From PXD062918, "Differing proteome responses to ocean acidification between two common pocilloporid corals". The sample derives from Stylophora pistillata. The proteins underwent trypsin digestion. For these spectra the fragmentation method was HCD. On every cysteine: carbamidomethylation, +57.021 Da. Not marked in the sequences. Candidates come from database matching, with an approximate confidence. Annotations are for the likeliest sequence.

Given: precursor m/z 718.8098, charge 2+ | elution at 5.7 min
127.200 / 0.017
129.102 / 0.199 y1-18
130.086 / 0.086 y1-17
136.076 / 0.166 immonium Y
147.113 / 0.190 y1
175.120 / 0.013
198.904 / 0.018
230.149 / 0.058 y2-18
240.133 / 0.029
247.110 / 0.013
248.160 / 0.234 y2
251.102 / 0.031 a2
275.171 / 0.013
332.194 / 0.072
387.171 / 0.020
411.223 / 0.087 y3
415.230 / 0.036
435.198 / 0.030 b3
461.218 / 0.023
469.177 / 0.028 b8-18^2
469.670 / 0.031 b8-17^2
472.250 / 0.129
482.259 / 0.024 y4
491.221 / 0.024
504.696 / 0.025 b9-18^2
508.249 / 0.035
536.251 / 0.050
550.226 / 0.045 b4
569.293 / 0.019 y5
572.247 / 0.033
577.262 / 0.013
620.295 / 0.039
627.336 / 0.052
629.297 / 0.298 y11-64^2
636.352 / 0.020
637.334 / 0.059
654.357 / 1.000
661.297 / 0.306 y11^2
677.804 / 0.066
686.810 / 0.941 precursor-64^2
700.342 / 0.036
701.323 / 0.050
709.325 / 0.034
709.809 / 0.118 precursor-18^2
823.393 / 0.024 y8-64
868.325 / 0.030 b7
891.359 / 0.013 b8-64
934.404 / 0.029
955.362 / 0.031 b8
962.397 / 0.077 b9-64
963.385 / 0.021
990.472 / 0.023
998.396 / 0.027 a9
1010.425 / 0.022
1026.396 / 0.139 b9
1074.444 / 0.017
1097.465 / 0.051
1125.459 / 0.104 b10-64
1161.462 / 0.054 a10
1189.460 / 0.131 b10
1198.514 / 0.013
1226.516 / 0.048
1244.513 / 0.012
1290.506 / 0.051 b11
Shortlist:
- DYRDNGM[Oxidation]SAYTK, 0.99
PTMs: oxidation on M7
Mass error: +0.9 ppm
Explained intensity: 63%
Backbone bonds with an ion: 8 of 11
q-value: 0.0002
Organism: Stylophora pistillata
Observed mass: 1435.605 Da